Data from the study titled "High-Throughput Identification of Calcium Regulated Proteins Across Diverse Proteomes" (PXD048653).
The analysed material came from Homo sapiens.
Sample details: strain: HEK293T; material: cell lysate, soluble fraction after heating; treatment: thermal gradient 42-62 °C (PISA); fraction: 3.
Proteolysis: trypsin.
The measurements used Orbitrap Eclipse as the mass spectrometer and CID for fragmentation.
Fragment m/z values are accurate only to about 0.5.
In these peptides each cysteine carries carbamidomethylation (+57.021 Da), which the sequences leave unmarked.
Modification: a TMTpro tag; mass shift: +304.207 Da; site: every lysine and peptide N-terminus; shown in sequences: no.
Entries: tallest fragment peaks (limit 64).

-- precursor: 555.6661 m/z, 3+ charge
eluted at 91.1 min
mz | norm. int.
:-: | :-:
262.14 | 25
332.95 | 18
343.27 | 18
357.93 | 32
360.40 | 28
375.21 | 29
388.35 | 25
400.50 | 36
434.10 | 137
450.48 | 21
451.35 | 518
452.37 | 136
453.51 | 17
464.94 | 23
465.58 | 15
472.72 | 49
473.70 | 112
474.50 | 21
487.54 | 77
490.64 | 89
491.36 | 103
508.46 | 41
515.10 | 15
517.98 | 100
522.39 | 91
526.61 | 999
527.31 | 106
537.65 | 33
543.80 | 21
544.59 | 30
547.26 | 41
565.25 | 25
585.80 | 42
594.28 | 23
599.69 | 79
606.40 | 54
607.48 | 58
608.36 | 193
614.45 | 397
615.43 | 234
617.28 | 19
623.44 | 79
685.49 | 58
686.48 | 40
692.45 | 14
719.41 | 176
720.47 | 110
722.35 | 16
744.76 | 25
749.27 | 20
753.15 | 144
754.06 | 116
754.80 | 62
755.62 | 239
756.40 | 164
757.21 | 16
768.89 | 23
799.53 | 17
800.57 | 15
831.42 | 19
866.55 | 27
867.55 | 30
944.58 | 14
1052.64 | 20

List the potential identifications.
STILFNAYK
Confidence: 0.99
Other possibilities: none close

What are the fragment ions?
y1 (451.35) | y2 (614.45) | y3 (685.49) | y4 (799.53) | y4^2 (400.50) | y5^2 (473.70) | b3 (606.40) | b4 (719.41) | b4^2 (360.40) | b5 (866.55) | b5^2 (434.10) | b6^2 (490.64) | b7^2 (526.61) | y1 M+1 (452.37)

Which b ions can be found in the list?
b3, b4, b5, b6 and b7.

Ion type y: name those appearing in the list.
y1, y2, y3, y4 and y5.